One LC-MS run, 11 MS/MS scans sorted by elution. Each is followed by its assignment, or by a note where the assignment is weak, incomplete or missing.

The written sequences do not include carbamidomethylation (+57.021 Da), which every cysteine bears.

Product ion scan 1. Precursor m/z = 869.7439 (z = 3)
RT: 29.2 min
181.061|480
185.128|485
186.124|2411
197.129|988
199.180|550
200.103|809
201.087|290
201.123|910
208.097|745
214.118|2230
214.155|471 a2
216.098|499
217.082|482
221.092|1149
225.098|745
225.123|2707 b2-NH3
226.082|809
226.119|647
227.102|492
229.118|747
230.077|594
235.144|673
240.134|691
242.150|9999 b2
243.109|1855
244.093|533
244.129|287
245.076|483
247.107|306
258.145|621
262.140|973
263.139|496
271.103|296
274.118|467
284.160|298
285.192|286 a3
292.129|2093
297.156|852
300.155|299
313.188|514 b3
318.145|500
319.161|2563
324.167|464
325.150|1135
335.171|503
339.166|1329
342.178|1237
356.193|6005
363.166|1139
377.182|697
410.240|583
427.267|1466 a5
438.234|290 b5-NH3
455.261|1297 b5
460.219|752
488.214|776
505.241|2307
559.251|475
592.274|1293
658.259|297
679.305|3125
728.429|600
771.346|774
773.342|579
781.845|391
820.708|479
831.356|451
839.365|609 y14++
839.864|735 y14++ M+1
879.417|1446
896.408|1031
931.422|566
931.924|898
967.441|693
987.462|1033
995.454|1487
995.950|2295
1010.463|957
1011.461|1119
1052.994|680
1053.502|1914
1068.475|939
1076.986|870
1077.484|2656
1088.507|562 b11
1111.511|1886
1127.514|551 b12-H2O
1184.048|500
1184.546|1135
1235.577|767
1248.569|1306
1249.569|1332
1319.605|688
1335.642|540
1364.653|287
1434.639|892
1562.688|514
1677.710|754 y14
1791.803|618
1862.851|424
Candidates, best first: {"QIAAAVESASCGYMNTNSDDILFK selected as M+2": "30%", "QIAAAVESASCGYMNTN(+0.98)SDDILFK selected as M+1": "5%"}

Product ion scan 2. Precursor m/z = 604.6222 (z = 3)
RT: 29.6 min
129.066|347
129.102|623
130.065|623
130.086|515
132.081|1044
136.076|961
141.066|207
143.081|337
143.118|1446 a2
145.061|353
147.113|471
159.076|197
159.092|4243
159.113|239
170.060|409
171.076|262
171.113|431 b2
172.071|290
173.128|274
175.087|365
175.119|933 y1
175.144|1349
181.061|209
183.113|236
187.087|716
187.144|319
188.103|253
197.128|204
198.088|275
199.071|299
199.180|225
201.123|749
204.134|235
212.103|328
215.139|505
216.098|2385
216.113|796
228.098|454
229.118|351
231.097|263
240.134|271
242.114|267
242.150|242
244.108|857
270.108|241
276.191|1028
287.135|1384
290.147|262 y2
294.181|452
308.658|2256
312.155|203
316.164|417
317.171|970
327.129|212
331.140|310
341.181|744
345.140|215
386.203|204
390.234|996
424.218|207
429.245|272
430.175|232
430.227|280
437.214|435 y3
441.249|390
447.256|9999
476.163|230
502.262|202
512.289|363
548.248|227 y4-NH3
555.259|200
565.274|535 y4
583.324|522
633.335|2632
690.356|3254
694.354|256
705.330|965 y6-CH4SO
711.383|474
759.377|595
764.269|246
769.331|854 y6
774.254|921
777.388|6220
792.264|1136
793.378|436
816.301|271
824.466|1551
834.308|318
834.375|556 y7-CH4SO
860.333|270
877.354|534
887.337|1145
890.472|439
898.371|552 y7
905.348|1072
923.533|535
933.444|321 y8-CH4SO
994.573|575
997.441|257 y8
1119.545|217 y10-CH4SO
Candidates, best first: {"GIN(+0.98)TELSVVEGM(+15.99)QFDR": "55%", "GINTELSVVEGM(+15.99)QFDR selected as M+1": "25%"}

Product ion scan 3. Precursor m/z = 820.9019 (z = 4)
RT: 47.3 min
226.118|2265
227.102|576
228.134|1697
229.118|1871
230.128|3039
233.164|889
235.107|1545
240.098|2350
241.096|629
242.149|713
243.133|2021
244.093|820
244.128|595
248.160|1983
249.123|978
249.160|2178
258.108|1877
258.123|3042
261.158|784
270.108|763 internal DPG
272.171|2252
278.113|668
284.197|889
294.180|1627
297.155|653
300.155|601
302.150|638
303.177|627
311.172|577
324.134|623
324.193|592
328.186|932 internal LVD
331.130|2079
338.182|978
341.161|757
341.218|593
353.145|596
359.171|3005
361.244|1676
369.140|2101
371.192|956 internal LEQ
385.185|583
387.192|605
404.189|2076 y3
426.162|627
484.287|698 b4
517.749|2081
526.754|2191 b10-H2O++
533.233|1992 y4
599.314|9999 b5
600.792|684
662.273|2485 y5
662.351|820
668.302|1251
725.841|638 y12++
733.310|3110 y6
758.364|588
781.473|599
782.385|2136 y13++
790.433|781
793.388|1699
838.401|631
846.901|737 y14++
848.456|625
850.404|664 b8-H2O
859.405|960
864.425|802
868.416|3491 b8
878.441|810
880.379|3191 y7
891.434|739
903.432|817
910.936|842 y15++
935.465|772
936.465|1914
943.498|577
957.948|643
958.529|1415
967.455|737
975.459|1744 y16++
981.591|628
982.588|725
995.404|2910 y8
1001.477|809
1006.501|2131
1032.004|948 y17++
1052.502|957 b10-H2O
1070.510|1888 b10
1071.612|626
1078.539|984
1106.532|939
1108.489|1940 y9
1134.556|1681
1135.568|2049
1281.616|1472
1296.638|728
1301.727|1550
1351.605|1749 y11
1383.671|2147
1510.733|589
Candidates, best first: {"VRIDDPGDTTFLEQELVDKLDFAEENDR selected as M+1": "99%"}

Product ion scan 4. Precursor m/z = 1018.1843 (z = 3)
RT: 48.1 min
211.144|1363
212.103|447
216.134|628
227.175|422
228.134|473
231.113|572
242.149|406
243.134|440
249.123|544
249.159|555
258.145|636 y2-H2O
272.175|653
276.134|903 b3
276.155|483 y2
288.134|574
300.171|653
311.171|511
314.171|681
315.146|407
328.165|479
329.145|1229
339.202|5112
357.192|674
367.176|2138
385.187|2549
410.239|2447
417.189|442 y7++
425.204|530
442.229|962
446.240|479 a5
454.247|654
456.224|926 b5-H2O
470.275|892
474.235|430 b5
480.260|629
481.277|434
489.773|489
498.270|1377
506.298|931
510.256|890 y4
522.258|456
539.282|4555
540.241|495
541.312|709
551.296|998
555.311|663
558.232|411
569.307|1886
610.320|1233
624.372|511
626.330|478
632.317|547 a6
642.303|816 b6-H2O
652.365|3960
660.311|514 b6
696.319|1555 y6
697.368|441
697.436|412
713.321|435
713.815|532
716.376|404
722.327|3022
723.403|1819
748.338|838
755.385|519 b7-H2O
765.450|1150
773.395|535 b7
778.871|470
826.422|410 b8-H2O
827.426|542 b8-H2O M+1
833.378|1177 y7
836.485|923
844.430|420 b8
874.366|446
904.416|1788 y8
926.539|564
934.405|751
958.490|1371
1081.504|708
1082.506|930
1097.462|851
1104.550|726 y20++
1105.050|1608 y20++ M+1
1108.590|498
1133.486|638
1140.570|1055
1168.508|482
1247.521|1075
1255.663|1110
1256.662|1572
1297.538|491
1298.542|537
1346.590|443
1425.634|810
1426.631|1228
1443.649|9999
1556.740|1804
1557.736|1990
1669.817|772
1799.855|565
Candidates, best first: {"GAFPTWLAPVQAEIIPVNNEAHGEYAEK selected as M+1": "70%", "GAFPTWLAPVQAEIIPVN(+0.98)NEAHGEYAEK": "10%", "GAFPTWLAPVQAEIIPVNN(+0.98)EAHGEYAEK": "10%"}

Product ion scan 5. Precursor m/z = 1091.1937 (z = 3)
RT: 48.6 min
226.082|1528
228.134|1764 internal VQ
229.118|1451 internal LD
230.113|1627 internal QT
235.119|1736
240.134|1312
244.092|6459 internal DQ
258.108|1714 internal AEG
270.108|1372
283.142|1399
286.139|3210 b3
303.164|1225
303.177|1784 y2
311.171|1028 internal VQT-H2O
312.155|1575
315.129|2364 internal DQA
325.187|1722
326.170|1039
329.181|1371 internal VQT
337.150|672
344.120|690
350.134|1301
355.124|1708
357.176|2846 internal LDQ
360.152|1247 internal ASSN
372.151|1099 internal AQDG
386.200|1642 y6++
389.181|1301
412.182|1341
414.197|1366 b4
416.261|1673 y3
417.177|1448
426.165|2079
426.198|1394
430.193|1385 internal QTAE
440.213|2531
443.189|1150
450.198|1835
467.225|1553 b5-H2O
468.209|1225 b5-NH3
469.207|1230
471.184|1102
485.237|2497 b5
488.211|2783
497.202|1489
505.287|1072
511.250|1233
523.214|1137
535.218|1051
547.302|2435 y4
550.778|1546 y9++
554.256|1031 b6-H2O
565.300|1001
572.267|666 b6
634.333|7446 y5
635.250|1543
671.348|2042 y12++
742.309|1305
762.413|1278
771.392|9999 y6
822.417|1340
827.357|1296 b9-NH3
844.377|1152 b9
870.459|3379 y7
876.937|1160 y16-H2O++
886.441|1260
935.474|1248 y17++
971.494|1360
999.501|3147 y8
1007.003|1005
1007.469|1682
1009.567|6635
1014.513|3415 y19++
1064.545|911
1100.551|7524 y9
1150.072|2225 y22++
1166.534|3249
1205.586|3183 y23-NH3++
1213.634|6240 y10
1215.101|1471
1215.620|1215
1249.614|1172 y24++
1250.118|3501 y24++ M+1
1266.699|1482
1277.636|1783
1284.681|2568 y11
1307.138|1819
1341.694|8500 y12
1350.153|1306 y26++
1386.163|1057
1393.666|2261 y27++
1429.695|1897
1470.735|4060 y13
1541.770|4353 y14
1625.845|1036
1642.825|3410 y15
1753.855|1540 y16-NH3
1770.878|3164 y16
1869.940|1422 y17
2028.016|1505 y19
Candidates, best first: {"GLDQASSNAQDGVSAVQTAEGALTEVHSMLQR selected as M+1": "90%"}

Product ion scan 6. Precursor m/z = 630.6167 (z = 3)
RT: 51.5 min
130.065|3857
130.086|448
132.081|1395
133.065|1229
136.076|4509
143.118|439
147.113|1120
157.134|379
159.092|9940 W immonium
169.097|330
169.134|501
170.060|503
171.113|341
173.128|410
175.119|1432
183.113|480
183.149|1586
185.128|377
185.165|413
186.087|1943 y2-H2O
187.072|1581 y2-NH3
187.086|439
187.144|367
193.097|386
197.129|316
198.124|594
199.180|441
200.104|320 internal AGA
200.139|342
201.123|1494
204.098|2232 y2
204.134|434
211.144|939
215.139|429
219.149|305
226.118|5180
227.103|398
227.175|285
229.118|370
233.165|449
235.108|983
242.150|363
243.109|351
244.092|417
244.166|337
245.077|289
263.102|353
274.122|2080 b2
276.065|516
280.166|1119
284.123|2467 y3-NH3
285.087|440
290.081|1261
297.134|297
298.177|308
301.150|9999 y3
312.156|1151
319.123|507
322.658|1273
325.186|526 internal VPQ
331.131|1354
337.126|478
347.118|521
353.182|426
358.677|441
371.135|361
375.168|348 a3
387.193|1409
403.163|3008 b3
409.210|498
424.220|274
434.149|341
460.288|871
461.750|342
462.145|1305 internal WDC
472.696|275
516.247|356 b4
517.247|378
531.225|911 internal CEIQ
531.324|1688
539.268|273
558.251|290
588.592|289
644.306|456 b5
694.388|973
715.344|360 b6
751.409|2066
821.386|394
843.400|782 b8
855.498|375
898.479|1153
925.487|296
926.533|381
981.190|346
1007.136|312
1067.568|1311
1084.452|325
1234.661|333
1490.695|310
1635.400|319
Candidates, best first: {"ICEIQAGAWDCWVPQG": "99%"}

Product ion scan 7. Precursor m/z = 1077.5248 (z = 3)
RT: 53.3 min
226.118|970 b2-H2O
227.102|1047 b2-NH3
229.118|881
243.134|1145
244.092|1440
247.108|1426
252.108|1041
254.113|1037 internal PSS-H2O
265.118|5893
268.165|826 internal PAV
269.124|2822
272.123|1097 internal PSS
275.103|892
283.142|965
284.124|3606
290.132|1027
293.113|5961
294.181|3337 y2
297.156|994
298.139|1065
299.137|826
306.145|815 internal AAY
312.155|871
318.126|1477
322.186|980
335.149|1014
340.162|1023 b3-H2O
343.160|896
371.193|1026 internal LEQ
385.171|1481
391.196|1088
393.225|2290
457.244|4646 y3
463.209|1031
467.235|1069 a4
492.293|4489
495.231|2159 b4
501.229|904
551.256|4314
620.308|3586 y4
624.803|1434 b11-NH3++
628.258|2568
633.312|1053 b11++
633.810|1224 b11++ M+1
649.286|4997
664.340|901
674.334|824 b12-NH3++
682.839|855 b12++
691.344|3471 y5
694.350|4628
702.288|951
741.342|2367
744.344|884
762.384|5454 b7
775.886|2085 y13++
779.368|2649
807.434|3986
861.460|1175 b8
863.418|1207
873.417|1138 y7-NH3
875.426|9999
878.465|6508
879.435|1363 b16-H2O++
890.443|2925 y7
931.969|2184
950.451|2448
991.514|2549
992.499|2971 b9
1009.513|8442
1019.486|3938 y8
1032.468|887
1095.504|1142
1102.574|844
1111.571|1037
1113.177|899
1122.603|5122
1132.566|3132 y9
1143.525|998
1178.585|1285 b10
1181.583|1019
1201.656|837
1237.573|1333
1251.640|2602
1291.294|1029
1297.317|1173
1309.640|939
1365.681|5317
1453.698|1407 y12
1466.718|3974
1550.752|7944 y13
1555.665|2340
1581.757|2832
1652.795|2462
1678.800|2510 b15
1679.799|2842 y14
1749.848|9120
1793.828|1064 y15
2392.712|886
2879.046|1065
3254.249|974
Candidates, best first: {"DKNHPAVVMWSVANEPSSFLEQAAYYFK selected as M+2": "99%"}

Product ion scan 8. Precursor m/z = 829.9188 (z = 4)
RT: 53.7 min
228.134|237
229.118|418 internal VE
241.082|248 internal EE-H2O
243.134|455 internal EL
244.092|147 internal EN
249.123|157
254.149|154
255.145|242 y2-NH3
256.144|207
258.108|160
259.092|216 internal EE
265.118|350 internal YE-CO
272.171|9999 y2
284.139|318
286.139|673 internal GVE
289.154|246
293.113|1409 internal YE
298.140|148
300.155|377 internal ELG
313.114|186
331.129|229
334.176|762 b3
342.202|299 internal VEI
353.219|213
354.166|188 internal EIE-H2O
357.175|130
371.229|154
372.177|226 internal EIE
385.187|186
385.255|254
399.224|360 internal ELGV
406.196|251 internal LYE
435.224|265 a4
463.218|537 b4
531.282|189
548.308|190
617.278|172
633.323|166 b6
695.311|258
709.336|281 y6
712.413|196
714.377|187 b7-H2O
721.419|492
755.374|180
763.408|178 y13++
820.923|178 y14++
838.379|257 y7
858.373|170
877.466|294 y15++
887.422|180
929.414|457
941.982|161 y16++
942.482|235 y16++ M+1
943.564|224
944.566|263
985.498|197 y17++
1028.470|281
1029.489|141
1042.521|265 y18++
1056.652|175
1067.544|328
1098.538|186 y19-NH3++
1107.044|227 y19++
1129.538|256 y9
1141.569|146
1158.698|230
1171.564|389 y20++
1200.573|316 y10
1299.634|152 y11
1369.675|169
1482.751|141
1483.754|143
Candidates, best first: {"GLYELGVEIEENSELDLLVAYKEHANDPR selected as M+1": "99%"}

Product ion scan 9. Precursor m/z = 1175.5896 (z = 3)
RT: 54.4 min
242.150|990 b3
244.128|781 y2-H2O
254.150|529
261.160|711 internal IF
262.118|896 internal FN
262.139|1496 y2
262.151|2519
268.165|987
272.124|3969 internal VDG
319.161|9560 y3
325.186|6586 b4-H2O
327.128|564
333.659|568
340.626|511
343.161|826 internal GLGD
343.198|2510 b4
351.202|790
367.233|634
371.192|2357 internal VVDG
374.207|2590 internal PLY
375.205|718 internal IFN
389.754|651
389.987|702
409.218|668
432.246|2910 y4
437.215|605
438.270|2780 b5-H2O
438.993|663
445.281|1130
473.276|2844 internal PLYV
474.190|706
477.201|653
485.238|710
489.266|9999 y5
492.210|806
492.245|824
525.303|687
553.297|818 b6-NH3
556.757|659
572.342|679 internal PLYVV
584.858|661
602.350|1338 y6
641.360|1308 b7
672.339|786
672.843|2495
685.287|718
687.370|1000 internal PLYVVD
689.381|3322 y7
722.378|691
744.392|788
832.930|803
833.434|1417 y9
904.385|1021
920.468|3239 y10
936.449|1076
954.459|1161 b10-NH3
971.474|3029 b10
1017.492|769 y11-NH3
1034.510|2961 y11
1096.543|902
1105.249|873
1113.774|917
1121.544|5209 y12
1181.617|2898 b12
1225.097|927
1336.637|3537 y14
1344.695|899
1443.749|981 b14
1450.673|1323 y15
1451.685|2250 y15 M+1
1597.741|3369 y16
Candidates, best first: {"GIATINANSEPLYVVDGVIFNSQSNSGSSLGLGDK selected as M+1": "99%"}

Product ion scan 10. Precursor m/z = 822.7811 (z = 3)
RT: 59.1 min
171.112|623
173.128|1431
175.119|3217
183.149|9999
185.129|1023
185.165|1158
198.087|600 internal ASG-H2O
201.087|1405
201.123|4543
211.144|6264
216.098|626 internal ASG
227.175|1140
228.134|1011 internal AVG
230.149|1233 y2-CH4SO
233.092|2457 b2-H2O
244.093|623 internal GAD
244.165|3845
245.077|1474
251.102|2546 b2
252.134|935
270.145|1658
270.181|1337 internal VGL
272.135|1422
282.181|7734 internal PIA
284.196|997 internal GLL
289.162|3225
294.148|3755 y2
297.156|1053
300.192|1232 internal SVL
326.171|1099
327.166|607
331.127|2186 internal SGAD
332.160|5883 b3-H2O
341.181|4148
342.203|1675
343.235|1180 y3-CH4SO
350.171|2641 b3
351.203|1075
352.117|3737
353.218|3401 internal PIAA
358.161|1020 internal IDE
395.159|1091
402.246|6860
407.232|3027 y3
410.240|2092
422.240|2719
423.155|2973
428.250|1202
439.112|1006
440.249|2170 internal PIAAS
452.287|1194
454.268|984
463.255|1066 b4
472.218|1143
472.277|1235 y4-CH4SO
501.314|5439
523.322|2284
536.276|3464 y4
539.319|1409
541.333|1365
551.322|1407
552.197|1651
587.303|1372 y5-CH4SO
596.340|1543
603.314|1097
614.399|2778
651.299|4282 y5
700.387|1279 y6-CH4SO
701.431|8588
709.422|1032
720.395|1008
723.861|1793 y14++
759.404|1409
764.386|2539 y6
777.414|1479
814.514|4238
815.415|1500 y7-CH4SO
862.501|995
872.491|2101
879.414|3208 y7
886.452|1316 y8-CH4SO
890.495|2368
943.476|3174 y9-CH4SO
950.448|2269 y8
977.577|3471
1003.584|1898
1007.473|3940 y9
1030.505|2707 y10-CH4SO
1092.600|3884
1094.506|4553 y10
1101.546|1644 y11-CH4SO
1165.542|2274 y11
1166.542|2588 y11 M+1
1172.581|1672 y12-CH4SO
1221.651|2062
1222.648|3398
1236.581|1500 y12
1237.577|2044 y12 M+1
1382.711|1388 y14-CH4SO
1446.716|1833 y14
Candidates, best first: {"YSVLTAVGLLPIAASGADIDELM(+15.99)K selected as M+3": "99%"}

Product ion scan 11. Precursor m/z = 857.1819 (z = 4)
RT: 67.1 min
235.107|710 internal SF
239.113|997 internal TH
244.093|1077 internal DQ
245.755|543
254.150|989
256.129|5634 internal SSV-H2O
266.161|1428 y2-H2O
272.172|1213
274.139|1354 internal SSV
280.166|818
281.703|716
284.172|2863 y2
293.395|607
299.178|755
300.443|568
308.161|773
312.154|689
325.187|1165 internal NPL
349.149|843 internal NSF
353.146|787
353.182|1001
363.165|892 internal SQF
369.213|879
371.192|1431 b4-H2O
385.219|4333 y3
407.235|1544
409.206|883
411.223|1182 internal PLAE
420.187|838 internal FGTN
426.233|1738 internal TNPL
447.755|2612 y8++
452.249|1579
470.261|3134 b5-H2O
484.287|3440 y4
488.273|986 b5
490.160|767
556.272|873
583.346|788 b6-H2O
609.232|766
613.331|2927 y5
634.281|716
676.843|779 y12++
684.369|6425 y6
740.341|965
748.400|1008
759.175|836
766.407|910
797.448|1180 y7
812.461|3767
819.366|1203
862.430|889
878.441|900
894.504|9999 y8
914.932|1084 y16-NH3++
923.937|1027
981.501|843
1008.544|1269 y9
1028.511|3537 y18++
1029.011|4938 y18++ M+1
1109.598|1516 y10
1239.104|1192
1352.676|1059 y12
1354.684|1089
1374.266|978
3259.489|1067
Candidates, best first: {"TISSVINSFFGTNPLSQFMDQTNPLAEVTHK selected as M+2": "80%"}

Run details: Protein cleavage by trypsin. Fragment spectra were generated by HCD and measured on Q Exactive.